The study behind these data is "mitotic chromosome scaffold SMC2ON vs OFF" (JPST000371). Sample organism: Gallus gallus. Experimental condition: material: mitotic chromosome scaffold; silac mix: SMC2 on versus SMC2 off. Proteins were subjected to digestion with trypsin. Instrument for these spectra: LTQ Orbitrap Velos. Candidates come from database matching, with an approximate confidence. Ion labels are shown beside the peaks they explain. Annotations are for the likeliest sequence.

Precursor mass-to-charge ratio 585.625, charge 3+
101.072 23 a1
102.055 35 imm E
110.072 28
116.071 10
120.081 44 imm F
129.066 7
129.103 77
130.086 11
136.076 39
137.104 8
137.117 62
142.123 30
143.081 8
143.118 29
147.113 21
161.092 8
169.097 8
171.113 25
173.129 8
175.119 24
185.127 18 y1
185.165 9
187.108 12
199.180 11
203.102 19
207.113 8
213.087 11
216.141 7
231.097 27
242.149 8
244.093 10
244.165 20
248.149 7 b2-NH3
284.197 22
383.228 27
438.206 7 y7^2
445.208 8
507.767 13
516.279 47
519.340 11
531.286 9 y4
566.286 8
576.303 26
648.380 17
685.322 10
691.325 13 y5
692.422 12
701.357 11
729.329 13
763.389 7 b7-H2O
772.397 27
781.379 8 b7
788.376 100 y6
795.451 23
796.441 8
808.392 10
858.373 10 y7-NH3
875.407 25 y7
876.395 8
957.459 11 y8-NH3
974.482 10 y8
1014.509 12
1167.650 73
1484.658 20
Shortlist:
* QK(+8.01)EASTQVSPC(+57.02)QFAR(+10.01) | highly likely, 90%
PTMs: a heavy SILAC label on K2, carbamidomethylation on C11 and a heavy SILAC label on R15
Calculated mass: 1753.8536 Da
Bond coverage: 6 of 14
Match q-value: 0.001
From protein: Cell division cycle associated 2 (CDCA2, A0A3Q3AKP0)
Measured neutral mass: 1753.853 Da
Residues whose order the peaks leave open: Q1-Q7, Q12-A14